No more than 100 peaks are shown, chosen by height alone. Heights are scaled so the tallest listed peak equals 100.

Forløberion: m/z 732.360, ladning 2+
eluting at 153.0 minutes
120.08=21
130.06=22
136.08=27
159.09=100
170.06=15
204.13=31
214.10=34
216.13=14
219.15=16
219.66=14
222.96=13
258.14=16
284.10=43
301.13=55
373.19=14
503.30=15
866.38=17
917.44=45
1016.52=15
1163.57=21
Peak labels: y2 (204.13), y4 (503.30), y8 (917.44), y9 (1016.52), y10 (1163.57), b2 (301.13), b2-NH3 (284.10), immonium F (120.08), immonium W (159.09)
Call: WNFVDGNQWIGK, fairly confident, 90%
Calculated monoisotopic mass: 1462.6993 Da; Intensity explained: 63%; Bond coverage: 5 of 11; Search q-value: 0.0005; Observed mass: 1462.705 Da; Cleavage: one end was not made by the enzyme

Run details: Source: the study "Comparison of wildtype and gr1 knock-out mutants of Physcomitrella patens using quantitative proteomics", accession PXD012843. Sampled organism(s): Physcomitrium patens. Sample conditions: material: protonema; treatment: high light; time: 1 h; mixed genotypes: wild type background (plastid roGFP2 sensor line) and gr1 knockout. The digest was prepared with trypsin. MS/MS on Q Exactive, fragmentation by HCD.